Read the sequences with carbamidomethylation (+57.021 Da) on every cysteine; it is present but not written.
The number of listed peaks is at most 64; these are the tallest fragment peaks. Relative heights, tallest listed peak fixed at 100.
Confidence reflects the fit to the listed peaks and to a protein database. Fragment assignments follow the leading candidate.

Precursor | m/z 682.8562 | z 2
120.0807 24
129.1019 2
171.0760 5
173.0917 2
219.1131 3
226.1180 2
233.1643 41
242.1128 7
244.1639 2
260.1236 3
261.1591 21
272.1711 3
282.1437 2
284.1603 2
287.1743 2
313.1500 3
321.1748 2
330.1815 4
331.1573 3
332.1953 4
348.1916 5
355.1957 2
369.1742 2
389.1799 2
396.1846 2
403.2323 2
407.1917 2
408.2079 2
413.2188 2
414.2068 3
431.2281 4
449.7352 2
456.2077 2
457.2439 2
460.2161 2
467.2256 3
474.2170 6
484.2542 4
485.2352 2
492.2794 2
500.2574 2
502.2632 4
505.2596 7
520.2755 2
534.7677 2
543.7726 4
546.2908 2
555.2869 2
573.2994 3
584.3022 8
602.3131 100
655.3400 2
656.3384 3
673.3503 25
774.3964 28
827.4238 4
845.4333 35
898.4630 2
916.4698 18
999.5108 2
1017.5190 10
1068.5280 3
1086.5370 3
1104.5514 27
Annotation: 120.08 immonium F, 129.10 y1-H2O, 173.09 int(TA), 233.16 a2, 242.11 int(STA-H2O), 260.12 int(STA), 261.16 b2, 282.14 int(PPS), 321.17 y3, 330.18 b3-H2O, 348.19 b3, 369.17 int(PPSS), 408.21 y4, 431.23 b4-H2O, 449.74 y10-H2O++, 456.21 int(PPSSS), 492.28 a5, 500.26 y11-H2O++, 502.26 b5-H2O, 505.26 y5, 520.28 b5, 543.77 y12-H2O++, 573.30 b6-H2O, 584.30 y6-H2O, 602.31 y6, 655.34 y7-H2O, 673.35 y7, 774.40 y8, 827.42 y9-H2O, 845.43 y9, 898.46 y10-H2O, 916.47 y10, 999.51 y11-H2O, 1017.52 y11, 1086.54 y12-H2O, 1104.55 y12
Proposed sequence: FLSTAATAPPSSSK
Confidence: 99%
PTMs: none
Monoisotopic mass: 1363.6983 Da
Error: -0.4 ppm
Intensity explained: 85%
Bonds covered: 10 of 13
Source protein: Serine/threonine-protein kinase PAK 6 (PAK6, Q9NQU5)
Species: Homo sapiens
Order not shown by the fragments: F1-L2, S12-K14

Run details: Sample: Homo sapiens. Precursors were fragmented using HCD.